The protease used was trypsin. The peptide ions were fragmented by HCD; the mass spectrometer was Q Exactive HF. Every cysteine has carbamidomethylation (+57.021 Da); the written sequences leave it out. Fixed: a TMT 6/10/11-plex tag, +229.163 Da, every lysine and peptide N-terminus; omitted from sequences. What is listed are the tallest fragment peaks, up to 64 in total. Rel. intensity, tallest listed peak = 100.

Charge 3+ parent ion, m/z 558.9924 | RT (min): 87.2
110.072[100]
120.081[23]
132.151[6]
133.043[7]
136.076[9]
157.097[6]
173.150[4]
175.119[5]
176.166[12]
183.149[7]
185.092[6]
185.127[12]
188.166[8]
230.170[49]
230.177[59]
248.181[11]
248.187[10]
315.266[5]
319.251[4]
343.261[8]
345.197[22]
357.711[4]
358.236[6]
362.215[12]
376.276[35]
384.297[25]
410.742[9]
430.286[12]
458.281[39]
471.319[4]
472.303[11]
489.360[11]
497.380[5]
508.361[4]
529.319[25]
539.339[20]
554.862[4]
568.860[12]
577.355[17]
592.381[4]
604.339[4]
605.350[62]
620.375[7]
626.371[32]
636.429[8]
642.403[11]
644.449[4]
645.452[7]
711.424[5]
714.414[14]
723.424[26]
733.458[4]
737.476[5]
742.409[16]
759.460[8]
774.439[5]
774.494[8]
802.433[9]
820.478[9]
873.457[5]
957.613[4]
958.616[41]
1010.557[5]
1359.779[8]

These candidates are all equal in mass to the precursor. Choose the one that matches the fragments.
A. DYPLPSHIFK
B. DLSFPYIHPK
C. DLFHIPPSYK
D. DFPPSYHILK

Best fit: C

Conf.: 0.99
Interpreted peaks: imm H = 110.072, imm F = 120.081, imm Y = 136.076, internal PS-CO = 157.097, internal PS = 185.092, tag ion = 230.170, b1+ = 345.197, y4++ = 362.215, y1+ = 376.276, y5++ = 410.742, a2+ = 430.286, b2+ = 458.281, y2+ = 539.339, a3+ = 577.355, b3+ = 605.350, y3+ = 626.371, a4+ = 714.414, y4+ = 723.424, b4+ = 742.409, y5+ = 820.478